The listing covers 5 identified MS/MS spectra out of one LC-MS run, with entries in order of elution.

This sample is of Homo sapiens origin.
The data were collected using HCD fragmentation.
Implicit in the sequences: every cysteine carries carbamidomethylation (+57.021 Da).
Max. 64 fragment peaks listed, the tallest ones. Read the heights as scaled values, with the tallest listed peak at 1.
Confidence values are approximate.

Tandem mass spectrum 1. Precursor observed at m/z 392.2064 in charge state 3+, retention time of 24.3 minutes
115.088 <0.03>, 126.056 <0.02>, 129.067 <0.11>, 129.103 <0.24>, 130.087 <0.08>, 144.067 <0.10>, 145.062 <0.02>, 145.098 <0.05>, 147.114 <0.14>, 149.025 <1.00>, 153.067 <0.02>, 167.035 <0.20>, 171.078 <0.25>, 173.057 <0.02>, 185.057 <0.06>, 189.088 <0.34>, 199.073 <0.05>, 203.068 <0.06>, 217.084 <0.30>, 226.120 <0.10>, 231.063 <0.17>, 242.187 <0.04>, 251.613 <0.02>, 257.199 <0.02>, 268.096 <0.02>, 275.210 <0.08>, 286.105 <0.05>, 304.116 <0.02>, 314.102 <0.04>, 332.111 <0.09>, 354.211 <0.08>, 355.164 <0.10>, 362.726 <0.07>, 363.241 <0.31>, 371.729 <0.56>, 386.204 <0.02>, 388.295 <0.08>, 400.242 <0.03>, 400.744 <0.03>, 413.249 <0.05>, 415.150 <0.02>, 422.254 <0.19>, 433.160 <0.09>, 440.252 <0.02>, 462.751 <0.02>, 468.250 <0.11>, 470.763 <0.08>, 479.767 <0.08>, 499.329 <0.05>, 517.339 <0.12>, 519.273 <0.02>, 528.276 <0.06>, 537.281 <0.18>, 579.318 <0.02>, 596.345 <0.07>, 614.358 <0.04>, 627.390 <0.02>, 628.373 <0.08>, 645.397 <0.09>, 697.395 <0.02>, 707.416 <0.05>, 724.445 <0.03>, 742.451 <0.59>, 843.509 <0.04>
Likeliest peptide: TDDTPQELKK
Match confidence: firm, 99%
Interpreted peaks:
115.088 <0.03> <unknown>, 126.056 <0.02> <unknown>, 129.067 <0.11> <unknown>, 129.103 <0.24> <y1-H2O>, 130.087 <0.08> <y1-NH3>, 144.067 <0.10> <unknown>, 145.062 <0.02> <unknown>, 145.098 <0.05> <unknown>, 147.114 <0.14> <y1>, 149.025 <1.00> <unknown>, 153.067 <0.02> <unknown>, 167.035 <0.20> <unknown>, 171.078 <0.25> <unknown>, 173.057 <0.02> <unknown>, 185.057 <0.06> <unknown>, 189.088 <0.34> <a2>, 199.073 <0.05> <b2-H2O>, 203.068 <0.06> <internal DD-CO>, 217.084 <0.30> <b2>, 226.120 <0.10> <internal PQ>, 231.063 <0.17> <internal DD>, 242.187 <0.04> <internal LK>, 251.613 <0.02> <unknown>, 257.199 <0.02> <y2-H2O>, 268.096 <0.02> <unknown>, 275.210 <0.08> <y2>, 286.105 <0.05> <unknown>, 304.116 <0.02> <a3>, 314.102 <0.04> <b3-H2O>, 332.111 <0.09> <b3>, 354.211 <0.08> <unknown>, 355.164 <0.10> <internal PQE>, 362.726 <0.07> <y6-H2O(2+)>, 363.241 <0.31> <unknown>, 371.729 <0.56> <y6(2+)>, 386.204 <0.02> <precursor-H2O(3+)>, 388.295 <0.08> <y3>, 400.242 <0.03> <unknown>, 400.744 <0.03> <unknown>, 413.249 <0.05> <y7-H2O(2+)>, 415.150 <0.02> <b4-H2O>, 422.254 <0.19> <y7(2+)>, 433.160 <0.09> <b4>, 440.252 <0.02> <unknown>, 462.751 <0.02> <unknown>, 468.250 <0.11> <internal PQEL>, 470.763 <0.08> <y8-H2O(2+)>, 479.767 <0.08> <y8(2+)>, 499.329 <0.05> <y4-H2O>, 517.339 <0.12> <y4>, 519.273 <0.02> <unknown>, 528.276 <0.06> <y9-H2O(2+)>, 537.281 <0.18> <y9(2+)>, 579.318 <0.02> <unknown>, 596.345 <0.07> <internal PQELK>, 614.358 <0.04> <unknown>, 627.390 <0.02> <y5-H2O>, 628.373 <0.08> <y5-NH3>, 645.397 <0.09> <y5>, 697.395 <0.02> <unknown>, 707.416 <0.05> <unknown>, 724.445 <0.03> <y6-H2O>, 742.451 <0.59> <y6>, 843.509 <0.04> <unknown>

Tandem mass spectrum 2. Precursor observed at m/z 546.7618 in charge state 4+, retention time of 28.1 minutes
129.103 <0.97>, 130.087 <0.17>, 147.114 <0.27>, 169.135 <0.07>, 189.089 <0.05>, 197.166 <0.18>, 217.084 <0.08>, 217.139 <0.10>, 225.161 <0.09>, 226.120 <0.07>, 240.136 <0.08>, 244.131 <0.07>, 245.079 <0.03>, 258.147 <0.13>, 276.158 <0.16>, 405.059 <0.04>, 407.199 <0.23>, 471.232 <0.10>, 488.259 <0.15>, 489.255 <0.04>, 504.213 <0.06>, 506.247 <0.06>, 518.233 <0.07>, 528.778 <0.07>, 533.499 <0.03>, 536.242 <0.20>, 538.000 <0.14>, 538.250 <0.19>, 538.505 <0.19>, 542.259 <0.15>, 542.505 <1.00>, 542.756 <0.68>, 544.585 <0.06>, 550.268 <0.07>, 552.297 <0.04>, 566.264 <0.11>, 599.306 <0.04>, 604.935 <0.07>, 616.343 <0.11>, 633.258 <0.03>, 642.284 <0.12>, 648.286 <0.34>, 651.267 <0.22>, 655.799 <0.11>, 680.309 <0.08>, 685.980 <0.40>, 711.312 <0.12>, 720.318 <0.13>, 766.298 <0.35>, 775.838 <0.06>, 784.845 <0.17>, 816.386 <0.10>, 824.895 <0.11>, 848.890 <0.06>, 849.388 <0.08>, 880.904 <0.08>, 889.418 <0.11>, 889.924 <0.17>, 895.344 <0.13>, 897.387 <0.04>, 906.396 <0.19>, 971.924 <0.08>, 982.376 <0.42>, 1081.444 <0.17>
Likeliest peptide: KIMDKEETKVSEDDEMEK
Match confidence: firm, 99%
Interpreted peaks:
129.103 <0.97> <y1-H2O>, 130.087 <0.17> <y1-NH3>, 147.114 <0.27> <y1>, 169.135 <0.07> <unknown>, 189.089 <0.05> <internal SE-CO>, 197.166 <0.18> <unknown>, 217.084 <0.08> <internal SE>, 217.139 <0.10> <unknown>, 225.161 <0.09> <b2-NH3>, 226.120 <0.07> <unknown>, 240.136 <0.08> <unknown>, 244.131 <0.07> <internal DK>, 245.079 <0.03> <internal ED>, 258.147 <0.13> <y2-H2O>, 276.158 <0.16> <y2>, 405.059 <0.04> <unknown>, 407.199 <0.23> <y3>, 471.232 <0.10> <b4-NH3>, 488.259 <0.15> <b4>, 489.255 <0.04> <unknown>, 504.213 <0.06> <internal MDKE>, 506.247 <0.06> <unknown>, 518.233 <0.07> <y4-H2O>, 528.778 <0.07> <unknown>, 533.499 <0.03> <unknown>, 536.242 <0.20> <y4>, 538.000 <0.14> <unknown>, 538.250 <0.19> <unknown>, 538.505 <0.19> <unknown>, 542.259 <0.15> <precursor-H2O(4+)>, 542.505 <1.00> <precursor-NH3(4+)>, 542.756 <0.68> <precursor-NH3(4+) isotope>, 544.585 <0.06> <unknown>, 550.268 <0.07> <b14(3+)>, 552.297 <0.04> <b9(2+)>, 566.264 <0.11> <y14(3+)>, 599.306 <0.04> <unknown>, 604.935 <0.07> <unknown>, 616.343 <0.11> <unknown>, 633.258 <0.03> <y5-H2O>, 642.284 <0.12> <unknown>, 648.286 <0.34> <y16(3+)>, 651.267 <0.22> <y5>, 655.799 <0.11> <y11(2+)>, 680.309 <0.08> <unknown>, 685.980 <0.40> <y17(3+)>, 711.312 <0.12> <y12-H2O(2+)>, 720.318 <0.13> <y12(2+)>, 766.298 <0.35> <y6>, 775.838 <0.06> <y13-H2O(2+)>, 784.845 <0.17> <y13(2+)>, 816.386 <0.10> <b14-NH3(2+)>, 824.895 <0.11> <b14(2+)>, 848.890 <0.06> <y14(2+)>, 849.388 <0.08> <y14(2+) isotope>, 880.904 <0.08> <b15-NH3(2+)>, 889.418 <0.11> <b15(2+)>, 889.924 <0.17> <b15(2+) isotope>, 895.344 <0.13> <y7>, 897.387 <0.04> <unknown>, 906.396 <0.19> <y15(2+)>, 971.924 <0.08> <y16(2+)>, 982.376 <0.42> <y8>, 1081.444 <0.17> <y9>

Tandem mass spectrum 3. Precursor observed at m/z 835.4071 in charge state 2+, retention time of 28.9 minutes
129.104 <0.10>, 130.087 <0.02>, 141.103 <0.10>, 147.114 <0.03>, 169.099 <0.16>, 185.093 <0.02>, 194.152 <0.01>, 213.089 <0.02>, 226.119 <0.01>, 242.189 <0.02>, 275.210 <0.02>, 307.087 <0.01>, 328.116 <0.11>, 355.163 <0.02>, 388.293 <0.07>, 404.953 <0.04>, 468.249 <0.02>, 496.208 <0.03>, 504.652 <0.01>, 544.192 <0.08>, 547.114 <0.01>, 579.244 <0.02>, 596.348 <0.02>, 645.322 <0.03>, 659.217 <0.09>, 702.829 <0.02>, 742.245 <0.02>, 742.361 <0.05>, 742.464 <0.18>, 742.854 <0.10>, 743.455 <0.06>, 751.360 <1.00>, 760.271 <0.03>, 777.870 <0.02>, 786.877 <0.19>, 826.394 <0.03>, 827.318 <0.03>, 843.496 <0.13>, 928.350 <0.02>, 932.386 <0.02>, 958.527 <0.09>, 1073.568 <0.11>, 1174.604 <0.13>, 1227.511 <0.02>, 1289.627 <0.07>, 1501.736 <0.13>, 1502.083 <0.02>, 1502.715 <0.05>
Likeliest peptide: PAPDDTDDTPQELKK
Match confidence: firm, 99%
Interpreted peaks:
129.104 <0.10> <y1-H2O>, 130.087 <0.02> <y1-NH3>, 141.103 <0.10> <a2>, 147.114 <0.03> <y1>, 169.099 <0.16> <b2>, 185.093 <0.02> <internal PD-CO>, 194.152 <0.01> <unknown>, 213.089 <0.02> <internal PD>, 226.119 <0.01> <internal PQ>, 242.189 <0.02> <internal LK>, 275.210 <0.02> <y2>, 307.087 <0.01> <unknown>, 328.116 <0.11> <internal PDD>, 355.163 <0.02> <internal PQE>, 388.293 <0.07> <y3>, 404.953 <0.04> <unknown>, 468.249 <0.02> <internal PQEL>, 496.208 <0.03> <b5>, 504.652 <0.01> <unknown>, 544.192 <0.08> <internal PDDTD>, 547.114 <0.01> <unknown>, 579.244 <0.02> <b6-H2O>, 596.348 <0.02> <internal PQELK>, 645.322 <0.03> <y11(2+)>, 659.217 <0.09> <internal PDDTDD>, 702.829 <0.02> <y12(2+)>, 742.245 <0.02> <unknown>, 742.361 <0.05> <y13-H2O(2+)>, 742.464 <0.18> <y6>, 742.854 <0.10> <y13-NH3(2+)>, 743.455 <0.06> <unknown>, 751.360 <1.00> <y13(2+)>, 760.271 <0.03> <unknown>, 777.870 <0.02> <y14-H2O(2+)>, 786.877 <0.19> <y14(2+)>, 826.394 <0.03> <precursor-H2O(2+)>, 827.318 <0.03> <b8>, 843.496 <0.13> <y7>, 928.350 <0.02> <b9>, 932.386 <0.02> <unknown>, 958.527 <0.09> <y8>, 1073.568 <0.11> <y9>, 1174.604 <0.13> <y10>, 1227.511 <0.02> <unknown>, 1289.627 <0.07> <y11>, 1501.736 <0.13> <y13>, 1502.083 <0.02> <unknown>, 1502.715 <0.05> <unknown>

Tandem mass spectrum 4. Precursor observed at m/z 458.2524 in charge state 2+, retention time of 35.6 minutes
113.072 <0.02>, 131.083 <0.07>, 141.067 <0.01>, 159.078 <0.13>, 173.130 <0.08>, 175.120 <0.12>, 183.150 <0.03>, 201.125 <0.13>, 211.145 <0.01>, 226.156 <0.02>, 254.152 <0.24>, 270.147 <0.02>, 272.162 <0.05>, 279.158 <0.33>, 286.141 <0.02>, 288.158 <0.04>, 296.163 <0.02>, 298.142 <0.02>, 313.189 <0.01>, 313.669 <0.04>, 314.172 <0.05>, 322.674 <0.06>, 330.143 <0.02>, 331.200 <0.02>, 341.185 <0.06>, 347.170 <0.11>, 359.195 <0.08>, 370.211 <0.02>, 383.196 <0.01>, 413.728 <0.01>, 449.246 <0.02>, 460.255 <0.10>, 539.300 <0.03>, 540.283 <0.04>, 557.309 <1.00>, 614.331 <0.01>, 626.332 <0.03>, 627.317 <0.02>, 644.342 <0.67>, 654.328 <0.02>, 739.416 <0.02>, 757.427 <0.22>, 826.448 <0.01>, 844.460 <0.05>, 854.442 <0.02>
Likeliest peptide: ASLSPLGDR
Match confidence: firm, 99%
Interpreted peaks:
113.072 <0.02> <unknown>, 131.083 <0.07> <a2>, 141.067 <0.01> <b2-H2O>, 159.078 <0.13> <b2>, 173.130 <0.08> <internal SL-CO>, 175.120 <0.12> <y1>, 183.150 <0.03> <internal PL-CO>, 201.125 <0.13> <internal SL>, 211.145 <0.01> <internal PL>, 226.156 <0.02> <unknown>, 254.152 <0.24> <b3-H2O>, 270.147 <0.02> <internal SLS-H2O>, 272.162 <0.05> <b3>, 279.158 <0.33> <y5(2+)>, 286.141 <0.02> <internal LGD>, 288.158 <0.04> <internal SLS>, 296.163 <0.02> <unknown>, 298.142 <0.02> <unknown>, 313.189 <0.01> <unknown>, 313.669 <0.04> <y6-H2O(2+)>, 314.172 <0.05> <unknown>, 322.674 <0.06> <y6(2+)>, 330.143 <0.02> <y3-NH3>, 331.200 <0.02> <a4>, 341.185 <0.06> <b4-H2O>, 347.170 <0.11> <y3>, 359.195 <0.08> <b4>, 370.211 <0.02> <y7-H2O(2+)>, 383.196 <0.01> <internal PLGD>, 413.728 <0.01> <y8-H2O(2+)>, 449.246 <0.02> <precursor-H2O(2+)>, 460.255 <0.10> <y4>, 539.300 <0.03> <y5-H2O>, 540.283 <0.04> <y5-NH3>, 557.309 <1.00> <y5>, 614.331 <0.01> <unknown>, 626.332 <0.03> <y6-H2O>, 627.317 <0.02> <y6-NH3>, 644.342 <0.67> <y6>, 654.328 <0.02> <unknown>, 739.416 <0.02> <y7-H2O>, 757.427 <0.22> <y7>, 826.448 <0.01> <y8-H2O>, 844.460 <0.05> <y8>, 854.442 <0.02> <unknown>

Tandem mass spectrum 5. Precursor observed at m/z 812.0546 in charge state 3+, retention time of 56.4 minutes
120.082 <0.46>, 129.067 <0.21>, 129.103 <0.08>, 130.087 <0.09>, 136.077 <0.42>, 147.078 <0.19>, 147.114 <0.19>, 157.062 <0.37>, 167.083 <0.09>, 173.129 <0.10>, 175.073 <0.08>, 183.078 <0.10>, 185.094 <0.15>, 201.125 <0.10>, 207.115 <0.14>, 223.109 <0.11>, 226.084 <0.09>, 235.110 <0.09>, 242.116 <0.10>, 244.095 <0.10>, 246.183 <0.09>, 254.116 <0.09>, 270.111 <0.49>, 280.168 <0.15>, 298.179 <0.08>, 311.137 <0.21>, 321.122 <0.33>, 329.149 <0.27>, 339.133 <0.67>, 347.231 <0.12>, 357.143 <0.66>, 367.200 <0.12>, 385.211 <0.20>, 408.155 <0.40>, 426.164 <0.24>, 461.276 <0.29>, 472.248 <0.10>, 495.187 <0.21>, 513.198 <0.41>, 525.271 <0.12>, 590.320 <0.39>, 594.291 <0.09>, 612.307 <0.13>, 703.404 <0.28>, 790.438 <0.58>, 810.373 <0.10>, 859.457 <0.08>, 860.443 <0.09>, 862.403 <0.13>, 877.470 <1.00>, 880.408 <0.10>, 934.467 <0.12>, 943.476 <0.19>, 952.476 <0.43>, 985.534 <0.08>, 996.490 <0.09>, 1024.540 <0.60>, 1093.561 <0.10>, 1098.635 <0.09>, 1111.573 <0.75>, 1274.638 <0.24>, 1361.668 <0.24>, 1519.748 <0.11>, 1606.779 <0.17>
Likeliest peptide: (pyro)-QASSSSPSLSGTSYSFSSLENTVK
Match confidence: firm, 99%
Interpreted peaks:
120.082 <0.46> <Imm-F>, 129.067 <0.21> <unknown>, 129.103 <0.08> <y1-H2O>, 130.087 <0.09> <y1-NH3>, 136.077 <0.42> <Imm-Y>, 147.078 <0.19> <internal SS-CO>, 147.114 <0.19> <y1>, 157.062 <0.37> <internal SS-H2O>, 167.083 <0.09> <internal SP-H2O>, 173.129 <0.10> <internal SL-CO>, 175.073 <0.08> <internal SS>, 183.078 <0.10> <b2>, 185.094 <0.15> <internal SP>, 201.125 <0.10> <internal SL>, 207.115 <0.14> <internal SF-CO>, 223.109 <0.11> <unknown>, 226.084 <0.09> <internal EN-H2O>, 235.110 <0.09> <internal SF>, 242.116 <0.10> <a3>, 244.095 <0.10> <internal EN>, 246.183 <0.09> <y2>, 254.116 <0.09> <unknown>, 270.111 <0.49> <b3>, 280.168 <0.15> <internal PSL-H2O>, 298.179 <0.08> <internal PSL>, 311.137 <0.21> <unknown>, 321.122 <0.33> <unknown>, 329.149 <0.27> <a4>, 339.133 <0.67> <b4-H2O>, 347.231 <0.12> <y3>, 357.143 <0.66> <b4>, 367.200 <0.12> <unknown>, 385.211 <0.20> <internal SPSL>, 408.155 <0.40> <unknown>, 426.164 <0.24> <b5-H2O>, 461.276 <0.29> <y4>, 472.248 <0.10> <unknown>, 495.187 <0.21> <unknown>, 513.198 <0.41> <b6-H2O>, 525.271 <0.12> <unknown>, 590.320 <0.39> <y5>, 594.291 <0.09> <unknown>, 612.307 <0.13> <unknown>, 703.404 <0.28> <y6>, 790.438 <0.58> <y7>, 810.373 <0.10> <b9-H2O>, 859.457 <0.08> <y8-H2O>, 860.443 <0.09> <y8-NH3>, 862.403 <0.13> <unknown>, 877.470 <1.00> <y8>, 880.408 <0.10> <unknown>, 934.467 <0.12> <unknown>, 943.476 <0.19> <y18-H2O(2+)>, 952.476 <0.43> <y18(2+)>, 985.534 <0.08> <unknown>, 996.490 <0.09> <unknown>, 1024.540 <0.60> <y9>, 1093.561 <0.10> <y10-H2O>, 1098.635 <0.09> <unknown>, 1111.573 <0.75> <y10>, 1274.638 <0.24> <y11>, 1361.668 <0.24> <y12>, 1519.748 <0.11> <y14>, 1606.779 <0.17> <y15>